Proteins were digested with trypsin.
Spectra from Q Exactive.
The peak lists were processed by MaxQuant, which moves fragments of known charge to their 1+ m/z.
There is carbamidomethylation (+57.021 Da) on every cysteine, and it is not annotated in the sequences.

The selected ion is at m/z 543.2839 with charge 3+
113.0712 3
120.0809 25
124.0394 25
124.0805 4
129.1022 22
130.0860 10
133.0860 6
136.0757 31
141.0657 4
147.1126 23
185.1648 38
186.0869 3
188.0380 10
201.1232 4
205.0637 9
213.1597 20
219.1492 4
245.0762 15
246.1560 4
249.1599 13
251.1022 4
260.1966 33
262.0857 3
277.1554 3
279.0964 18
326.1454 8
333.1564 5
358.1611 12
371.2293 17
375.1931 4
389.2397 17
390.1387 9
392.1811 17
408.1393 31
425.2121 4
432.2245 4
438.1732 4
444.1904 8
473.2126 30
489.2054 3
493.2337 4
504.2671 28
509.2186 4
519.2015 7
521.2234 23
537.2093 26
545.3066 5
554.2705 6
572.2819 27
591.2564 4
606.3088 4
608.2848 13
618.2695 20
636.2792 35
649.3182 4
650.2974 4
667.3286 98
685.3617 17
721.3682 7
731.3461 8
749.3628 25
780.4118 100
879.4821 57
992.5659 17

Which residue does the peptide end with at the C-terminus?
Lysine, i.e. K.

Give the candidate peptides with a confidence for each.
* GM(+15.99)GGAFVLVLYDELK (99%)

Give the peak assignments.
y1 147.11 | y2 260.20 | y3 389.24 | y4 504.27 | y5 667.33 | y6 780.41 | y7 879.48 | y8 992.57 | b2 205.06 | b3 262.09 | b6 537.21 | b7 636.28 | b8 749.36 | y1-H2O 129.10 | y1-NH3 130.09 | y3-H2O 371.23 | y5-H2O 649.32 | y5-NH3 650.30 | b2-CH4SO 141.07 | b5-CH4SO 326.15 | b6-CH4SO 473.21 | b6-H2O 519.20 | b7-CH4SO 572.28 | b7-H2O 618.27 | b8-CH4SO 685.36 | b8-H2O 731.35 | a6 509.22 | a7 608.28 | a8 721.37 | int VL-CO 185.16 | int GGA 186.09 | int VL 213.16 | int DE 245.08 | int LY-CO 249.16 | int YD-CO 251.10 | int LY 277.16 | int YD 279.10 | int GGAF 333.16 | int DEL 358.16 | int LYD 392.18 | int YDE 408.14 | int LYDE 521.22 | imm F 120.08 | imm Y 136.08